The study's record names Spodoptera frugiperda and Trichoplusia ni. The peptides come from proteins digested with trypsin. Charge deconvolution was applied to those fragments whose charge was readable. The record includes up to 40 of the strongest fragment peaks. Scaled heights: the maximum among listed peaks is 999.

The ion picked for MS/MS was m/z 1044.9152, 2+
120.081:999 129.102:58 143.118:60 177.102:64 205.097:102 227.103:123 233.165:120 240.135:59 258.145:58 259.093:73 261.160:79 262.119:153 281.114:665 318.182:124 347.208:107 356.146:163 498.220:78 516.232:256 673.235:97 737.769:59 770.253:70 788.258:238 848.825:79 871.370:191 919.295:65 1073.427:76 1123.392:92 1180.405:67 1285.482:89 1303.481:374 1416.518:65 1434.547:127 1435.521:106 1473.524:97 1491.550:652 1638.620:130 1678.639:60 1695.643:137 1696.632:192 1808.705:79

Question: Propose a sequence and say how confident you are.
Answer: KEEEPEESDDDMGFGLFD
Posterior probability: 99%

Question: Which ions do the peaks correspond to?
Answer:
120.081 → imm. F
281.114 → y(2)+
1491.550 → b(13)+
1303.481 → b(11)+
516.232 → b(4)+
1696.632 → b(15)+ isotope
871.370 → b(7)+
356.146 → internal EEP
262.119 → internal GFG
1695.643 → b(15)+
1638.620 → b(14)+
1434.547 → b(12)+
318.182 → internal FGL
227.103 → internal EP
233.165 → internal LF-CO
205.097 → internal GF
1473.524 → b(13)-H2O+
673.235 → internal PEESDD
1285.482 → b(11)-H2O+
261.160 → internal LF
1808.705 → b(16)+
498.220 → b(4)-H2O+
1073.427 → b(9)+
259.093 → internal EE
1416.518 → b(12)-H2O+
177.102 → internal GF-CO
737.769 → b(13)-NH3++
240.135 → b(2)-H2O+
258.145 → b(2)+

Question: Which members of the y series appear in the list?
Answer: y2.